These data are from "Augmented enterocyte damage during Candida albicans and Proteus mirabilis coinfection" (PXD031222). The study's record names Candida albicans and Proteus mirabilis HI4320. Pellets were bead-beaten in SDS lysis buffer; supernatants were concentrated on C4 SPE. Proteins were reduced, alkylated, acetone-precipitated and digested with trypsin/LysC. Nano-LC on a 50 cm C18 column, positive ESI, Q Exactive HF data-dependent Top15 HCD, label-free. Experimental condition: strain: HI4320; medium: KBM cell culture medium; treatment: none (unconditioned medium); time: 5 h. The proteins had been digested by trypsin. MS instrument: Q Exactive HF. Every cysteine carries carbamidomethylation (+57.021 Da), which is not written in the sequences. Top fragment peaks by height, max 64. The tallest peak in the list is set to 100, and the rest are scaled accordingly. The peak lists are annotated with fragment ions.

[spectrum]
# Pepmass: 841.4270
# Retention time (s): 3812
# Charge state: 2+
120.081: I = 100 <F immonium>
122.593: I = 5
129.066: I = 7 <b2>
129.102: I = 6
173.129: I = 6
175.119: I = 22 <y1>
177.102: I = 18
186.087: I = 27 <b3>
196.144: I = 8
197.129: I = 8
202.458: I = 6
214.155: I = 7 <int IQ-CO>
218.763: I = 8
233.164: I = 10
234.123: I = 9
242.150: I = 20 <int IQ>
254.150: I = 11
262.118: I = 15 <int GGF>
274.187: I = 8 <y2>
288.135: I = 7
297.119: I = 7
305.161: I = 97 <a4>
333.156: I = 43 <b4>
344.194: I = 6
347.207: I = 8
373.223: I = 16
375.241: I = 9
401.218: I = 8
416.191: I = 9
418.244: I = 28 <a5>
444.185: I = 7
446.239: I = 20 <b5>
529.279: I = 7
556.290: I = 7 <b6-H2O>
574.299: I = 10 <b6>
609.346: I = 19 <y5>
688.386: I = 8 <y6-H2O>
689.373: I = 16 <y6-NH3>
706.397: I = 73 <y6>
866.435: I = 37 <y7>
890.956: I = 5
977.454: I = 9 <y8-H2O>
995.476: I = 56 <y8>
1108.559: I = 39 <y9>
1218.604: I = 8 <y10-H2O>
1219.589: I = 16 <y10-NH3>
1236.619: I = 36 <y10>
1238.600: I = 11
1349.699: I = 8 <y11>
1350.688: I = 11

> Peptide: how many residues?
Peptide length = 15 residues.

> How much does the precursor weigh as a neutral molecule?
Computed: 1680.839 Da. Method: (m/z − 1.00728) × 2.

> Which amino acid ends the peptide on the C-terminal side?
Arginine (R).

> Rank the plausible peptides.
1. AGGFIQIECPPHTVR - 99%

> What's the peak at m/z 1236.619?
Peak at m/z 1236.619, assigned y10: the last 10 residues (QIECPPHTVR), charge 1+.